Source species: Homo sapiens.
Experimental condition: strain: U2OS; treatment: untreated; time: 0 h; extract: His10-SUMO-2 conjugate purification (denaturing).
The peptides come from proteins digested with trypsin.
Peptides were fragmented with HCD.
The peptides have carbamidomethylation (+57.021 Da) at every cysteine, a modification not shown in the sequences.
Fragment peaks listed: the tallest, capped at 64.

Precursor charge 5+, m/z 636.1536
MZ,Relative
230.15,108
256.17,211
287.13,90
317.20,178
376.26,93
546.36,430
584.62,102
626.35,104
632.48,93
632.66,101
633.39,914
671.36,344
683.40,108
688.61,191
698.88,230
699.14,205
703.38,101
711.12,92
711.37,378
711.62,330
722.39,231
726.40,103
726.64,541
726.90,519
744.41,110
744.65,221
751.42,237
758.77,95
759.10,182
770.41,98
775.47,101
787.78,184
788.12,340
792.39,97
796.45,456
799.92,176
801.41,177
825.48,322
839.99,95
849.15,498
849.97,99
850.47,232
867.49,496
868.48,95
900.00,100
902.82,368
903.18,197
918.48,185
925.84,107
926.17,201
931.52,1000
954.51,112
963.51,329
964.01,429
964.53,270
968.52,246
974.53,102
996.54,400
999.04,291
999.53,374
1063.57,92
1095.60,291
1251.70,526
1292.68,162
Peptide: LAAQSCALSLVRQLYHLGVVEAYSGLTKK selected as M+1
Confidence: probable
Close rivals: -
Formula: C142H235N39O41S
Source protein: ATP-dependent RNA helicase A (DHX9, Q08211)
Residues: 237-265
Protein's organism: Homo sapiens
Order not fixed by the main ion series: L1-A3, S5-C6, L10-Y15, H16-L17, G18-V19, G25-L26, T27-K29
Assigned peaks: 931.52: y25^3+ | 633.39: y6 | 1251.70: y12 | 849.15: y23^3+ | 867.49: y8 | 796.45: y7 | 546.36: y5 | 996.54: y9 | 788.12: y21^3+ isotope | 825.48: y22^3+ | 1095.60: y10 | 751.42: y14^2+ | 850.47: y8-17 | 256.17: b3 | 787.78: y21^3+ | 759.10: y20^3+ isotope | 317.20: y6^2+ | 954.51: b17-17^2+ | 230.15: int TK | 626.35: y12^2+ | 770.41: b21^3+ | 758.77: y20^3+ | 376.26: y3 | 287.13: int AQS